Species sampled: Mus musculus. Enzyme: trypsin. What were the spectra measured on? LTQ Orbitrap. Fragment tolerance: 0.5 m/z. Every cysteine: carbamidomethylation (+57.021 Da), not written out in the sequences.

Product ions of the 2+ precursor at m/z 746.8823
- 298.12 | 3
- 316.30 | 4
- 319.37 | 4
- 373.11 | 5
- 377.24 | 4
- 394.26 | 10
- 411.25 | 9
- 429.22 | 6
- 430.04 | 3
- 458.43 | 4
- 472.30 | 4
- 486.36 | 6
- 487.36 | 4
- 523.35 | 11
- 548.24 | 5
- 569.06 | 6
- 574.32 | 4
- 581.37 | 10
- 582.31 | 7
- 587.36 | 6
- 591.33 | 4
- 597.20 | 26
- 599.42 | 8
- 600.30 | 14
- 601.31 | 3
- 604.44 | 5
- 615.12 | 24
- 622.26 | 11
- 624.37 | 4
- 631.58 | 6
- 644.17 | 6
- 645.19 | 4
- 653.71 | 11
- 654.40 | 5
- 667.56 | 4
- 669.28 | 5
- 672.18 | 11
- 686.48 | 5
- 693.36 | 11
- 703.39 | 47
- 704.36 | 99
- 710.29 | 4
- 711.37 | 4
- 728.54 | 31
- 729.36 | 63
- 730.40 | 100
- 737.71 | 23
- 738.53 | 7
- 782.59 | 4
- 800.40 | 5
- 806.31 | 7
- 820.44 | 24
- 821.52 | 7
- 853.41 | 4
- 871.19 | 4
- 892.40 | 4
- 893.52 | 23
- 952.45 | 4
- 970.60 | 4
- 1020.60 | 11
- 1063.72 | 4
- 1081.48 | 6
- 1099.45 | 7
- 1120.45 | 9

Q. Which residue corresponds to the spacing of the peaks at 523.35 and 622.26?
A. Peak-to-peak difference 98.91; matches valine (V), residue mass 99.07.

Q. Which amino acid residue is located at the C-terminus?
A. Lysine, i.e. K.

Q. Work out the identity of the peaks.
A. 394.26 is y4, 523.35 is y5 +E, 622.26 is y6 +V, 693.36 is y7 +A, 893.52 is y9 +SL, 1063.72 is y11 +GL, 1120.45 is y12 +G, 653.71 is y14++ +GE, 373.11 is b4, 600.30 is b7 +GGL, 800.40 is b9 +SL, 970.60 is b11 +AV, 1099.45 is b12 +E, 377.24 is y4-NH3, 669.28 is b8-H2O, 853.41 is b10-H2O, 952.45 is b11-H2O, 1081.48 is b12-H2O, 737.71 is precursor-H2O++, 601.31 is b7 iso1

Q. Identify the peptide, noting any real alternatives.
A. DAGEGGLSLAVEGPSK(+6)
Chance of being right: 0.99

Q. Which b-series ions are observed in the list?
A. b4, b7, b9, b11 and b12.